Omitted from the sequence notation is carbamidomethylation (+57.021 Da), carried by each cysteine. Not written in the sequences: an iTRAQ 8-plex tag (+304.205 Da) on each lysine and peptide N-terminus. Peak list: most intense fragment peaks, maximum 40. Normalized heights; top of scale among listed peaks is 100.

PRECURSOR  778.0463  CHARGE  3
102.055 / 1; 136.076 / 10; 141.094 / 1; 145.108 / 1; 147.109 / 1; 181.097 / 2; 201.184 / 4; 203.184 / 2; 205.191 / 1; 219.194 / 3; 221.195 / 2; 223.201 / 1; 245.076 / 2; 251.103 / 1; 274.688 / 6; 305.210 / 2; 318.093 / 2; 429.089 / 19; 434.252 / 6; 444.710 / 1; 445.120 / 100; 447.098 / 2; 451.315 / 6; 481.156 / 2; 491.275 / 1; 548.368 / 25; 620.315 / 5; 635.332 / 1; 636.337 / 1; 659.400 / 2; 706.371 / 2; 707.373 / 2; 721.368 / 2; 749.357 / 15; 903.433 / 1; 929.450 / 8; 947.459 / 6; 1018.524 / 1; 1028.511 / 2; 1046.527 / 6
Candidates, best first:
* EGEEPTVYSDDEEPK, probability 0.99
Elemental formula: C86[13C]14H154N22[15N]2O39
Error: -1.9 ppm
Explained intensity: 41%
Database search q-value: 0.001
Order not fixed by the main ion series: P5-T6, Y8-E13
Annotation:
- y1, 451.32
- y2, 548.37
- y2(2+), 274.69
- b1, 434.25
- b2, 491.28
- b3, 620.32
- b4, 749.36
- b6, 947.46
- b7, 1046.53
- y3-18, 659.40
- b6-18, 929.45
- b7-18, 1028.51
- a4, 721.37
- a7, 1018.52
- SDD internal, 318.09
- YSDD internal, 481.16
- imm E, 102.06
- imm Y, 136.08
- cleaved tag, 305.21

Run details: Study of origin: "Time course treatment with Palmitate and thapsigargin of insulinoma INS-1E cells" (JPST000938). The biological material was derived from Rattus rattus. Sample details: material: INS-1E insulinoma cells; strain: INS-1E. Digest: trypsin. MS instrument: LTQ Orbitrap Velos | fragmentation: HCD.